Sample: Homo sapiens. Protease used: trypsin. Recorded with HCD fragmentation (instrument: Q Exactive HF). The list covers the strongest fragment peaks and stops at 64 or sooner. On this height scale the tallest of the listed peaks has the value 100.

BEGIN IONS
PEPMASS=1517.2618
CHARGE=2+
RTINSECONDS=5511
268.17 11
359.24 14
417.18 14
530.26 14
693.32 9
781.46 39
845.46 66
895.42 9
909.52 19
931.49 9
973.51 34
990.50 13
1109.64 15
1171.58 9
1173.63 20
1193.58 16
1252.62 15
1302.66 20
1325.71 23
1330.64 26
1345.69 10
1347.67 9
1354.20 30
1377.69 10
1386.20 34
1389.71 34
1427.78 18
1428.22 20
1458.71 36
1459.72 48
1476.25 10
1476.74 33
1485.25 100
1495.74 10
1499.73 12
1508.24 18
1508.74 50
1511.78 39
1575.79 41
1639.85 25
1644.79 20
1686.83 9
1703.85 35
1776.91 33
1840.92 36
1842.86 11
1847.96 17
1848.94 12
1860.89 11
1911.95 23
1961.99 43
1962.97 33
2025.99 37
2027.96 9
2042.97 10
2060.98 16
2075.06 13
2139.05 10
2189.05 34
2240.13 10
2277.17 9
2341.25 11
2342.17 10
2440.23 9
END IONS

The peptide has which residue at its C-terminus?
Arginine, symbol R.

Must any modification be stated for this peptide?
Yes. Reportable: oxidation on M22.

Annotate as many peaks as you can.
268.17  int(PGI)
359.24  y3
417.18  b4
530.26  b5
693.32  b6
781.46  y7-CH4SO
845.46  y7
895.42  b8
909.52  y8-CH4SO
973.51  y8
990.50  b9-H2O
1109.64  y10-CH4SO
1173.63  y10
1193.58  b11
1252.62  y21(2+)
1302.66  y11
1325.71  y12-CH4SO
1330.64  b12
1354.20  y24-CH4SO(2+)
1377.69  y24-NH3(2+)
1386.20  y24(2+)
1389.71  y12
1458.71  b13
1459.72  y25(2+)
1485.25  precursor-CH4SO(2+)
1508.24  precursor-H2O(2+)
1508.74  precursor-NH3(2+)
1575.79  y13
1639.85  y14-CH4SO
1644.79  b14
1686.83  y14-NH3
1703.85  y14
1776.91  y15-CH4SO
1840.92  y15
1842.86  b16-H2O
1911.95  y16
1961.99  y17-CH4SO
2025.99  y17
2042.97  b18-H2O
2060.98  b18
2075.06  y18-CH4SO
2139.05  y18
2189.05  b19
2240.13  y19
2277.17  y20-CH4SO
2440.23  y21-CH4SO

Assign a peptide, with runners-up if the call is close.
  DFPGIYTTINAHQWSETVQPIM(ox)EALR, fairly high